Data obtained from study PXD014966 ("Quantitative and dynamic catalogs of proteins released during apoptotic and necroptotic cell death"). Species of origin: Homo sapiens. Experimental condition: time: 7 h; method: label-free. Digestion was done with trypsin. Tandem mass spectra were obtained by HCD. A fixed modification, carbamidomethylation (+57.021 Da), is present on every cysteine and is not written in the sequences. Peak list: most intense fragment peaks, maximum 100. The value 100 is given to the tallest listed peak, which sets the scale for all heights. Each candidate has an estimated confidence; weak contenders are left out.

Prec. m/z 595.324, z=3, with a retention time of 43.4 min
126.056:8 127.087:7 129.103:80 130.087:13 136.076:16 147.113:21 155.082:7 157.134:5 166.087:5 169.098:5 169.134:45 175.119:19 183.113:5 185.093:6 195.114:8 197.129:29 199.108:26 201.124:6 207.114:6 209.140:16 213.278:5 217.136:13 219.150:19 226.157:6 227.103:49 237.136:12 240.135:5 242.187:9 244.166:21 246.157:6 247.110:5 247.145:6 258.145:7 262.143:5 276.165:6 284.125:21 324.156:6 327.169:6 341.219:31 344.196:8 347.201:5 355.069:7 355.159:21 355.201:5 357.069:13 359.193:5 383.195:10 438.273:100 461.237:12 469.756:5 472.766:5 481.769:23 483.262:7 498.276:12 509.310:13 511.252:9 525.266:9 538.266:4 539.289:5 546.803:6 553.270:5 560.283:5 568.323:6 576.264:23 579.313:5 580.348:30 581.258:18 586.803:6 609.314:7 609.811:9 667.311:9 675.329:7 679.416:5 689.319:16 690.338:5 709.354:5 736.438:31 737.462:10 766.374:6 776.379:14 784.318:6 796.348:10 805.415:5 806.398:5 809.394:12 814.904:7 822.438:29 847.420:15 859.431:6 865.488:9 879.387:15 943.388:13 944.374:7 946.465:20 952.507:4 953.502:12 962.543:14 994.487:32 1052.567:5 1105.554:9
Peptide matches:
#1 LKPEGAPEPEGVAAPPPK, 99%
Mods: none
Elemental formula: C81H130N20O25
Monoisotopic mass: 1782.9516 Da
Matched intensity: 41%
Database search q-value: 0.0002
Organism: Homo sapiens
Labelled peaks: 129.103 (y1-18), 130.087 (y1-17), 147.113 (y1), 226.157 (y2-18), 240.135 (int(AAP)), 242.187 (b2), 244.166 (y2), 284.125 (int(PEG)), 324.156 (int(PEP)), 341.219 (y3), 347.201 (b7^2+), 355.201 (int(KPE)), 383.195 (int(PEGV)), 438.273 (y4), 472.766 (y10-18^2+), 481.769 (y10^2+), 509.310 (y5), 525.266 (int(PEGVAA)), 579.313 (b6-17), 580.348 (y6), 581.258 (int(PEGAPE)), 679.416 (y7), 736.438 (y8), 805.415 (b8-17), 822.438 (b8), 865.488 (y9), 962.543 (y10), 1105.554 (b11)